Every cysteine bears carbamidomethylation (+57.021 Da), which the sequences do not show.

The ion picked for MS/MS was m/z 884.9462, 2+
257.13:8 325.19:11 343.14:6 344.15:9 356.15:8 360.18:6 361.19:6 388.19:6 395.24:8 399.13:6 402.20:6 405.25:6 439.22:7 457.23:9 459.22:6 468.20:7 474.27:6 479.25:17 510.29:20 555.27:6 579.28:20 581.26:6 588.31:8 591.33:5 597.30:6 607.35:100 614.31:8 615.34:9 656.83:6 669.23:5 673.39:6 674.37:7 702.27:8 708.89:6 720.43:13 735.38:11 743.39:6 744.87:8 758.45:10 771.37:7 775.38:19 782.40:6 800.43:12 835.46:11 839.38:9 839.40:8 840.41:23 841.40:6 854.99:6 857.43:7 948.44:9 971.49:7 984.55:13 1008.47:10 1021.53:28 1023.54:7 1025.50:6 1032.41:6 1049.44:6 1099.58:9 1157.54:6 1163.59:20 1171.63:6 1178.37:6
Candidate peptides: {"VFNLNCWDIPYLSK": "firm"}
Molecular formula: C83H121N19O22S; Calculated mass: 1767.8654 Da; Mass error: +7.0 ppm; Share of listed intensity explained: 31%; Cleavages seen: 8 of 13; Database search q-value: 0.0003; From protein: Sphingomyelin phosphodiesterase 2 (Smpd2, O70572); Organism: Mus musculus; Observed mass: 1767.878 Da; Order taken from the database: V1-N3, Y11-K14
What each peak is:
* 361.19 = b3
* 474.27 = b4
* 510.29 = y4
* 588.31 = b5
* 607.35 = y5
* 720.43 = y6
* 835.46 = y7
* 1021.53 = y8
* 1032.41 = b8-17
* 1049.44 = b8

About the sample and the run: The sample is from Mus musculus. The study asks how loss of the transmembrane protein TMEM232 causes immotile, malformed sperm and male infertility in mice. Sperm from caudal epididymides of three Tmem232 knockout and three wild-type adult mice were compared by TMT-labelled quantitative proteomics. The sample: material: sperm from caudal epididymis; time: 8 weeks old; multiplexed genotypes: Tmem232 knockout and wild type. Digestion protease: trypsin. Spectra were acquired on timsTOF Pro. The software merged each recognised isotope cluster into one peak at charge 1.